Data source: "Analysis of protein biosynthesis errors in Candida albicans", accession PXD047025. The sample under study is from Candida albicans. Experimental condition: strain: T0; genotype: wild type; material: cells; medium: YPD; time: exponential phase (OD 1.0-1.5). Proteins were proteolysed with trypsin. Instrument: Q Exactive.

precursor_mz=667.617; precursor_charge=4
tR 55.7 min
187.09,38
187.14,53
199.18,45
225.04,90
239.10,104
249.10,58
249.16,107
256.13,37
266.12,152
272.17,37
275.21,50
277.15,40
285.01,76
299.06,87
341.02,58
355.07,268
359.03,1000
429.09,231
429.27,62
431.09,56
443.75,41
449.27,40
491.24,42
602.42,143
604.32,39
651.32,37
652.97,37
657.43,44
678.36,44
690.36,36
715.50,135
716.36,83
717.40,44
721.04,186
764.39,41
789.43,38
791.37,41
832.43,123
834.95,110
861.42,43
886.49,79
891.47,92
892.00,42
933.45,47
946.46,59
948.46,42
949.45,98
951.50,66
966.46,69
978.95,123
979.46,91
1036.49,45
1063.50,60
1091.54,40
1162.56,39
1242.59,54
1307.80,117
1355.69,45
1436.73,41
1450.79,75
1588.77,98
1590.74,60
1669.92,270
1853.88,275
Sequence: HQPQIVGLNHQLEDEDVITILKK (90%)
Intensity explained: 16%; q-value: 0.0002; Protein: GTP-binding protein (DRG1, Q5A779); Measured neutral mass: 2666.439 Da; Stretches of unproven order: H1-Q2, P3-Q4, V6-D16, T19-L21
What each peak is: b2-NH3 (249.10), b2 (266.12), y2 (275.21), b4 (491.24), y5 (602.42), b5 (604.32), y6 (715.50), b15-NH3++ (861.42), b16 (1853.88)